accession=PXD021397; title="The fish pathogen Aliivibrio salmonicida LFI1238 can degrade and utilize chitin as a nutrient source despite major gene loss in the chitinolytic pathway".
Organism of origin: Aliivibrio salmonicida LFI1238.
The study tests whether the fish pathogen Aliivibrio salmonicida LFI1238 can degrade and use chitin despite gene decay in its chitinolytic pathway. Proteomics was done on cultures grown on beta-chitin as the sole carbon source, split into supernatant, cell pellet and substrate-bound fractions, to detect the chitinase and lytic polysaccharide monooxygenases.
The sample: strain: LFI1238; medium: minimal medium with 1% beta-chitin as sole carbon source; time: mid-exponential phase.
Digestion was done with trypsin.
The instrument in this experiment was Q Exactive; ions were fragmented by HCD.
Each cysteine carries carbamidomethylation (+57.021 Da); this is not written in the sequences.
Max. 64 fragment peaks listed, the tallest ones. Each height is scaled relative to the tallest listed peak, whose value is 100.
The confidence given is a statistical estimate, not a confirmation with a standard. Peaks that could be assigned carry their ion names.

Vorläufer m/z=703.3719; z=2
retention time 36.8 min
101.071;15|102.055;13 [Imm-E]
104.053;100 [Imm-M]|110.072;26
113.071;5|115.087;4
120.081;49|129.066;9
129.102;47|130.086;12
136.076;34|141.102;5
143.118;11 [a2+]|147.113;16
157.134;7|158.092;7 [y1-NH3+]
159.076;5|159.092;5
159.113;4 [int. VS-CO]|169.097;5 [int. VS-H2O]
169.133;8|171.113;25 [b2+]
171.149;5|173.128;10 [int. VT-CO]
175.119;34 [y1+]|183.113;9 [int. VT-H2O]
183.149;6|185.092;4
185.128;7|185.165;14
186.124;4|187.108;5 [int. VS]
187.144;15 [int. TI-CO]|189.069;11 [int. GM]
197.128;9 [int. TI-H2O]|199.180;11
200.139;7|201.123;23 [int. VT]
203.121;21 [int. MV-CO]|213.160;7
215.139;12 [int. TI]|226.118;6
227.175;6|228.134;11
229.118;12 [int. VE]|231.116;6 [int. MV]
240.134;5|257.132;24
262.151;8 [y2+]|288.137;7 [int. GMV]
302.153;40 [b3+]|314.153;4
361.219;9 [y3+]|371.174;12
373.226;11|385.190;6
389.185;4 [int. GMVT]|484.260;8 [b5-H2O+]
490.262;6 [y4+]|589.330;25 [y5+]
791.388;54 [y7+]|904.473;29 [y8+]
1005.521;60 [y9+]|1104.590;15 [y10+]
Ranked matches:
1. IGMVTISDVEVSR (0.99)
Modified residues: none | Mass error: +0.7 ppm | Cleavages seen: 10 of 12 | Species: Aliivibrio salmonicida | Observed mass: 1404.729 Da